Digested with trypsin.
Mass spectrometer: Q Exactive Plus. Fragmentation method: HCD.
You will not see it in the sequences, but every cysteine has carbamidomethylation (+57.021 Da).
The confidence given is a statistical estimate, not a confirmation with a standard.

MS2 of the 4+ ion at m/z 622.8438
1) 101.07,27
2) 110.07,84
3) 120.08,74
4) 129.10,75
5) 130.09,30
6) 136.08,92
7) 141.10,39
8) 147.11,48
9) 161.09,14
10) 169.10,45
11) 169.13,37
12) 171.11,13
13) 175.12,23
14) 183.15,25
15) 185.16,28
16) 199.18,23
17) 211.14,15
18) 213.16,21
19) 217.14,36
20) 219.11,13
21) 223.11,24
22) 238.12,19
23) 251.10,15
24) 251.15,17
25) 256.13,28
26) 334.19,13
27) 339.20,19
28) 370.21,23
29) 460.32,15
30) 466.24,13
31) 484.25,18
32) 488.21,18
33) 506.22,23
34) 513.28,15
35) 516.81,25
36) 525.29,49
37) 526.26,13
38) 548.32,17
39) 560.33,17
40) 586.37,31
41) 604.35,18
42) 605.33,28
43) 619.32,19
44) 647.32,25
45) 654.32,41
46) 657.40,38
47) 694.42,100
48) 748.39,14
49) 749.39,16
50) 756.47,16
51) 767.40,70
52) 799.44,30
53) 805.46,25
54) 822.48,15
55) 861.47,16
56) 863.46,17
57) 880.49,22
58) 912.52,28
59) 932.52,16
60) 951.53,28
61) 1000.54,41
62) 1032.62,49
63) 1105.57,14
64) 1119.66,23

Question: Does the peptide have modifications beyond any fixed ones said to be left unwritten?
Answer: No modifications to list.

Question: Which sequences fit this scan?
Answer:
  TSSIHQLIAPASYSPIQPHSLIK 0.99

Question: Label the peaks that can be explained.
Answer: 101.07: immonium Q; 110.07: immonium H; 129.10: y1-H2O; 130.09: y1-NH3; 136.08: immonium Y; 141.10: AP-CO internal; 147.11: y1; 161.09: a2; 169.10: AP internal; 183.15: PI-CO internal; 211.14: PI internal; 223.11: SY-CO internal; 238.12: PAS-H2O internal; 251.10: SY internal; 251.15: IH internal; 256.13: PAS internal; 339.20: y6-NH3²⁺; 460.32: y4; 466.24: SIHQ internal; 506.22: PASYS internal; 513.28: y14³⁺; 516.81: y9²⁺; 526.26: b5; 548.32: PHSLI internal; 560.33: y10²⁺; 654.32: b6; 694.42: y6; 749.39: b7-H2O; 767.40: b7; 805.46: y7-NH3; 822.48: y7; 863.46: b8-NH3; 880.49: b8; 951.53: b9; 1032.62: y9; 1119.66: y10

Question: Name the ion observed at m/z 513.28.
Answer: What appears at m/z 513.28 is y14³⁺, namely the last 14 residues (PASYSPIQPHSLIK), charge 3+.

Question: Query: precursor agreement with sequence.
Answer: theoretical_mz=622.8444; error=-1.0 ppm.

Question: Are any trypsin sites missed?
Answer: Count: 0.

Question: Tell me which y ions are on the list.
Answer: y1, y4, y6, y7, y9, y10 and y14.